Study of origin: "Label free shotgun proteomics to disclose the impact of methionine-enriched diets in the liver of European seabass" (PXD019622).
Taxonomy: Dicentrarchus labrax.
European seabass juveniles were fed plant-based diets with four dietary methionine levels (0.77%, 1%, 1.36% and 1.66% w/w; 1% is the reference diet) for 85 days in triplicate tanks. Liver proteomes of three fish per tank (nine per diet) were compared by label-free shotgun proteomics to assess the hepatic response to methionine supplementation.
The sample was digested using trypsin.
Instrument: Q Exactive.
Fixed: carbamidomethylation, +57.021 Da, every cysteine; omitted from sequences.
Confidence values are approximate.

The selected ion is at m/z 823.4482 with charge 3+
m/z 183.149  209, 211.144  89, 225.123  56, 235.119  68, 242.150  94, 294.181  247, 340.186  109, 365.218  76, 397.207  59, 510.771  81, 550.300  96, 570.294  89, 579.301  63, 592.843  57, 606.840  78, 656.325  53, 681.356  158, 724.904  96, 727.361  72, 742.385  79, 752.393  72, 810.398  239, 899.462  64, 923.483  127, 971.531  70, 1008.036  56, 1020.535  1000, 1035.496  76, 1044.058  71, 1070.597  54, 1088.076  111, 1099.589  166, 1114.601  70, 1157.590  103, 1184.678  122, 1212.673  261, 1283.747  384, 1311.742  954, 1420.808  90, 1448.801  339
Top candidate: IQSQERPLFLVHPIEGSTAAFK
ID confidence: 99%
PTMs: none; Mass error: +0.2 ppm; Share of listed intensity explained: 91%; Observed mass: 2467.323 Da
Fragment ions: 1020.535 is y10; 1311.742 is b11; 1283.747 is a11; 1448.801 is b12; 1212.673 is b10; 294.181 is y2; 810.398 is y8; 183.149 is int PL-CO; 1099.589 is b9; 681.356 is y7; 923.483 is y9; 1184.678 is a10; 1088.076 is b20^2; 340.186 is int PIE; 1157.590 is y11; 550.300 is b9^2; 724.904 is b12^2; 242.150 is b2; 1420.808 is a12; 570.294 is y11-H2O^2; 211.144 is int PL; 510.771 is y10^2; 742.385 is b6; 606.840 is b10^2; 365.218 is y3; 1044.058 is b19-NH3^2; 235.119 is int HP; 579.301 is y11^2; 397.207 is int PIEG; 1008.036 is b18-H2O^2; 225.123 is b2-NH3